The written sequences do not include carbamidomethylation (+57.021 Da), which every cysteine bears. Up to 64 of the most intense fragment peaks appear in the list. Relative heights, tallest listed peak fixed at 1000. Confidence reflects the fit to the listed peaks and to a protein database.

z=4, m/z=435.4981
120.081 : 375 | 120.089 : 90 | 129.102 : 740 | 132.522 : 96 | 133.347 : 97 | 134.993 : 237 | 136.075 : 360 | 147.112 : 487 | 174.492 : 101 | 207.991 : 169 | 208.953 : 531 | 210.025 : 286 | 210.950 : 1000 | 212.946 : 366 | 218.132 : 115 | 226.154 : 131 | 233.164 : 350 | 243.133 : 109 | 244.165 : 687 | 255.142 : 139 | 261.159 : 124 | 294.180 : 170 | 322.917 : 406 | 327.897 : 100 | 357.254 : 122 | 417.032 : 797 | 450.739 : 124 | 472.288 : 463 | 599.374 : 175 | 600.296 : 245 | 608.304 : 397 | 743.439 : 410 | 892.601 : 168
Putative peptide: AGKDDIKGNLQLELPK
Assignment confidence: 0.90
Formula: C76H131N21O25 | Monoisotopic mass: 1737.9625 Da | Mass error: +0.5 ppm | Explained intensity: 28% | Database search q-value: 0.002 | Observed mass: 1737.963 Da
Peak annotations: y1 = 147.112, y2 = 244.165, y5 = 599.374, b6 = 600.296, y1-H2O = 129.102, y2-H2O = 226.154, b3-H2O(2+) = 120.081

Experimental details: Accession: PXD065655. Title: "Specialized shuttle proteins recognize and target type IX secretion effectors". Organism of origin: Flavobacterium johnsoniae. Sample details: strain: CJ1827 (streptomycin-resistant derivative of ATCC 17061); material: cell lysate; medium: Casitone Yeast Extract (CYE); extract: anti-GFP co-immunoprecipitation after DSSO cross-linking. The digesting enzyme was trypsin. Instrument of acquisition: Q Exactive Plus. Charge deconvolution was applied to those fragments whose charge was readable.